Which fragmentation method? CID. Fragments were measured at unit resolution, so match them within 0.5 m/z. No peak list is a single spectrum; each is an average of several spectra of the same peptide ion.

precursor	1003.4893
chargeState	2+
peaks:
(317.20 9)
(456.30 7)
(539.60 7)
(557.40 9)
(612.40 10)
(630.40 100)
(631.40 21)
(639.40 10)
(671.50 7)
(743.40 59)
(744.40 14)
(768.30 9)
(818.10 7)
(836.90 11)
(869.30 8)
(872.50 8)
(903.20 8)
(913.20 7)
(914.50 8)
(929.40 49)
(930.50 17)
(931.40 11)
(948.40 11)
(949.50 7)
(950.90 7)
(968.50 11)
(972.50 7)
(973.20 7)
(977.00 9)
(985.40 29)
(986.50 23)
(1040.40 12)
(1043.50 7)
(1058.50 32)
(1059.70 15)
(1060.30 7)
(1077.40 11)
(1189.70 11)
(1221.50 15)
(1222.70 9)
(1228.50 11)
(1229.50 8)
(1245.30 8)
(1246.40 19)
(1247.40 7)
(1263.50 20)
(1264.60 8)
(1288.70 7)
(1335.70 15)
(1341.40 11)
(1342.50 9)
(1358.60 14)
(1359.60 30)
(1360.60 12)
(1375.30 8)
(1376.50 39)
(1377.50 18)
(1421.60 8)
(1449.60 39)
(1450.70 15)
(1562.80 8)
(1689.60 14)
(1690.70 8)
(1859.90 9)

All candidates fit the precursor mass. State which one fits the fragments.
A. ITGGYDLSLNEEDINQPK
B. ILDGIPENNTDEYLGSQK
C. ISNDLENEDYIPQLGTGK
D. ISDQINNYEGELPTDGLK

D, that is, ISDQINNYEGELPTDGLK. Looking at matched b and y ions, we get 2 for A, 2 for B, 3 for C and 19 for D.

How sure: firm, 99%
Assignments: y6 = 630.40; y7 = 743.40; y9 = 929.40; b12 = 1376.50; y13 = 1449.60; y10 = 1058.50; b12-NH3 = 1359.60; y6 iso1 = 631.40; b11 = 1263.50; b11-NH3 = 1246.40; b12 iso1 = 1377.50; y9 iso1 = 930.50; y11 = 1221.50; y10 iso1 = 1059.70; y13 iso1 = 1450.70; y12 = 1335.70; b15 = 1689.60; y7 iso1 = 744.40; b12-H2O = 1358.60; y10-H2O = 1040.40; b12-NH3 iso1 = 1360.60; b8 = 948.40; y15-H2O++ = 836.90; b9 = 1077.40; y11 iso1 = 1222.70; b17 = 1859.90; b5 = 557.40; b7-NH3 = 768.30; y3 = 317.20; y14 = 1562.80; b11 iso1 = 1264.60; y8 = 872.50; y9-H2O++ = 456.30; b8 iso1 = 949.50; b9-NH3 = 1060.30; b11-NH3 iso1 = 1247.40